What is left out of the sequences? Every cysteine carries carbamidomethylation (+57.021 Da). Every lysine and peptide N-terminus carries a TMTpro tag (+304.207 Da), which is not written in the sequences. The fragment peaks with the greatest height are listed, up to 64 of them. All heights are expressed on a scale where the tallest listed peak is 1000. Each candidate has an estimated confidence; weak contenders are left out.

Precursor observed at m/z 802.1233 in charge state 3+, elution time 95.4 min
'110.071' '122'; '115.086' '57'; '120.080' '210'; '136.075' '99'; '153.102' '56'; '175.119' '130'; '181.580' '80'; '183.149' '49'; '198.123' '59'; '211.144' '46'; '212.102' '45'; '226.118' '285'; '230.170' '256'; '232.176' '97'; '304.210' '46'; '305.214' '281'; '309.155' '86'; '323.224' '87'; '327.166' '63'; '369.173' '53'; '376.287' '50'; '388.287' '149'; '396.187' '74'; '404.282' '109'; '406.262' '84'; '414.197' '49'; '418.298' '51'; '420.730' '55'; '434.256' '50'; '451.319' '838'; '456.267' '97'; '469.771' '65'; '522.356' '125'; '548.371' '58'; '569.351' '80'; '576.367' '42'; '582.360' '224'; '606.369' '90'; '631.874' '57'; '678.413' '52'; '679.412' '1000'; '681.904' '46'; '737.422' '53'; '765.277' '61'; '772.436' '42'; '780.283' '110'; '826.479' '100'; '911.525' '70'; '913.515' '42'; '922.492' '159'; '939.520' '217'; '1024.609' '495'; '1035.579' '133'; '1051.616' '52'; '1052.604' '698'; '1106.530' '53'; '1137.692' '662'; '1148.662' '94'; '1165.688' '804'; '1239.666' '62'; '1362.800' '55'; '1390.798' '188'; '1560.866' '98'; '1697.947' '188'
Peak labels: y1 = 451.319; y2 = 582.360; y3 = 679.412; y4 = 826.479; y5 = 913.515; y8 = 1239.666; b4^2 = 420.730; b5 = 939.520; b6 = 1052.604; b7 = 1165.688; b8^2 = 631.874; b9 = 1390.798; b2-H2O = 606.369; b5-NH3 = 922.492; b6-NH3 = 1035.579; b7-NH3 = 1148.662; b10-H2O^2 = 737.422; b11-H2O = 1560.866; a5 = 911.525; a6 = 1024.609; a7 = 1137.692; a9 = 1362.800; int. LP-CO = 183.149; int. PQ-CO = 198.123; int. LP = 211.144; int. PQ = 226.118; int. PQT-H2O = 309.155; int. PQT = 327.166; int. PQTS = 414.197; F immonium = 120.080; Y immonium = 136.075; intact tag = 305.214
Proposed peptides:
#1 YRDTVLLPQTSFPMK, 99%
Matched intensity: 74% | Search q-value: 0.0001 | Species: Mus musculus | Observed mass: 2403.348 Da

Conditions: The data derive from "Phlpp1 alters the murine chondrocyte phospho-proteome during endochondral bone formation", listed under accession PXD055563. Sample species: Mus musculus. Conditions of this sample: material: chondrocytes; extract: total protein (unenriched); fraction: 04. Proteins were digested with trypsin. Mass spectrometer: Orbitrap Fusion Lumos.